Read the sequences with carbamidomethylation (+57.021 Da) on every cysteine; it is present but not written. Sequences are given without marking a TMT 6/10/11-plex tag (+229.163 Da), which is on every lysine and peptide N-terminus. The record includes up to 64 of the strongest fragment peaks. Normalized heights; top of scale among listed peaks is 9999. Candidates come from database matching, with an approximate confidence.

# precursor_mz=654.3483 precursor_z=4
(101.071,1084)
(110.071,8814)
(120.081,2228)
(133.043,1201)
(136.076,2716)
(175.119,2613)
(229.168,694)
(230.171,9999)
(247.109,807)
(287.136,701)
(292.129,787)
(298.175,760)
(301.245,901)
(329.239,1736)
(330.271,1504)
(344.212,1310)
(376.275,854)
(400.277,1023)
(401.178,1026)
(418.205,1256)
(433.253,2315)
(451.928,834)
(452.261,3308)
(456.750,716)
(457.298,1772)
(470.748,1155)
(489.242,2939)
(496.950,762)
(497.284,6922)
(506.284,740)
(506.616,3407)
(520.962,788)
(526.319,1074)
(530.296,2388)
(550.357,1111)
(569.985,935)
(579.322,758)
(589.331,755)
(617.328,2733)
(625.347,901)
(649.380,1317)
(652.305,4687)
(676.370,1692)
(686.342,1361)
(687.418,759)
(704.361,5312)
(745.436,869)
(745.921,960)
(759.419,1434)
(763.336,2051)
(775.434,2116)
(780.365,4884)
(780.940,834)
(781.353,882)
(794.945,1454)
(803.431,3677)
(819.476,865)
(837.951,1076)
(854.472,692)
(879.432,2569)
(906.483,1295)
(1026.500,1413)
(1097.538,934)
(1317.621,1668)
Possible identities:
1. VAGCSVHKGYAFVQYANER (prob. 99%)
Calculated monoisotopic mass: 2613.3528 Da
Backbone bonds with an ion: 17 of 18
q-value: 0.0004
Taxon: Mus musculus
Neutral mass: 2613.364 Da
Residues whose order the peaks leave open: N17-E18
Peak identities: immonium Q at 101.071, immonium H at 110.071, immonium F at 120.081, immonium C(cam) at 133.043, immonium Y at 136.076, y1 at 175.119, cleaved tag at 230.171, y2-NH3 at 287.136, internal QY at 292.129, a1 at 301.245, b1 at 329.239, b2 at 400.277, y3-NH3 at 401.178, y3 at 418.205, b8 3+ at 433.253, b9 3+ at 452.261, b3 at 457.298, b7 2+ at 470.748, y4 at 489.242, b10 3+ at 506.616, b11 3+ at 530.296, b12 3+ at 579.322, a4 at 589.331, b4 at 617.328, b8 2+ at 649.380, y5 at 652.305, a5 at 676.370, b5 at 704.361, b10 2+ at 759.419, y6-NH3 at 763.336, a6 at 775.434, y6 at 780.365, b11 2+ at 794.945, b6 at 803.431, y12 2+ at 837.951, y7 at 879.432, y13 2+ at 906.483, y8 at 1026.500, y9 at 1097.538, y11 at 1317.621

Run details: The sample was taken from Mus musculus. Sample conditions: strain: C3H/10T1/2; material: cell lysate; extract: 4xS1m aptamer RNA pulldown, RNase A eluate. Protease used: trypsin. Fragmentation by HCD; spectra measured on LTQ Orbitrap Elite.